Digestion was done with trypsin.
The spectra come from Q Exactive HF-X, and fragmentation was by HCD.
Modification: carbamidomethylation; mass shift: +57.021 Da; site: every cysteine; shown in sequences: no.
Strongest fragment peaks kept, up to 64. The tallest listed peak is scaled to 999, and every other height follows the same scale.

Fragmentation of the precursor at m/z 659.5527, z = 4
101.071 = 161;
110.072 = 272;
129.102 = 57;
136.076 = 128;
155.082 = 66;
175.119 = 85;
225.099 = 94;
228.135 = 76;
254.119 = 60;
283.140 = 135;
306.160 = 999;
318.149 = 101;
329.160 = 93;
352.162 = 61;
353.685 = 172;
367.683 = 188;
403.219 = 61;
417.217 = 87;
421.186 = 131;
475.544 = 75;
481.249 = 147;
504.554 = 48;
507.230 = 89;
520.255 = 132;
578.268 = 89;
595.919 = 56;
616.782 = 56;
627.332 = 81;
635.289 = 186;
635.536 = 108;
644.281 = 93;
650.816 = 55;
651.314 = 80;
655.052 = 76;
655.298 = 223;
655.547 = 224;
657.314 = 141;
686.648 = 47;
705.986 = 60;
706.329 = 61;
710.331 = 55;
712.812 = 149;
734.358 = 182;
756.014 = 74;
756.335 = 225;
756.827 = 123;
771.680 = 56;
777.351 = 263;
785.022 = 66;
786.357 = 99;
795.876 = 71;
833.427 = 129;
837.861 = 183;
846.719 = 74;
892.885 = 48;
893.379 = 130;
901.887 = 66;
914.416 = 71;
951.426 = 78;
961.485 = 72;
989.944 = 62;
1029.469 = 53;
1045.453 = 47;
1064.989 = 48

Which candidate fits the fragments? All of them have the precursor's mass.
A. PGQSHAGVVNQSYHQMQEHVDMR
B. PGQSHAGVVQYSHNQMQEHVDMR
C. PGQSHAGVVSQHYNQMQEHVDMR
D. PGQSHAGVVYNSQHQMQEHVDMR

PGQSHAGVVQYSHNQMQEHVDMR, listed as B.

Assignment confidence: 0.99
Identified fragments: y2 (306.160) | immonium H (110.072) | b21(3+) (777.351) | y12(2+) (756.335) | p-17(4+) 13C (655.547) | p-17(4+) (655.298) | b8(2+) (367.683) | b7 (635.289) | y13(2+) (837.861) | b8 (734.358) | immonium Q (101.071) | y11(2+) (712.812) | b10(2+) (481.249) | y5 (657.314) | b3 (283.140) | y4 (520.255) | y3 (421.186) | y14-17(2+) (893.379) | b9 (833.427) | immonium Y (136.076) | b7(2+) (318.149) | y6 (786.357) | internal SH (225.099) | y10(2+) (644.281) | y5(2+) (329.160) | b5 (507.230) | b6 (578.268) | b9(2+) (417.217) | y1 (175.119) | y15(2+) (951.426) | p-18(4+) (655.052) | internal VQ (228.135) | y11(3+) (475.544) | y19(3+) (756.014) | y22(3+) (846.719) | b10 (961.485) | b15(2+) (795.876) | y7 (914.416) | y14(2+) (901.887) | y20(3+) (785.022) | b2 (155.082) | b18(2+) (989.944) | b4-18 (352.162) | b19(3+) (705.986) | b5(2+) (254.119) | y18(3+) (710.331) | y17(2+) (1029.469) | y12(3+) (504.554) | y14-18(2+) (892.885) | y18(2+) (1064.989) | y17(3+) (686.648) | y8 (1045.453)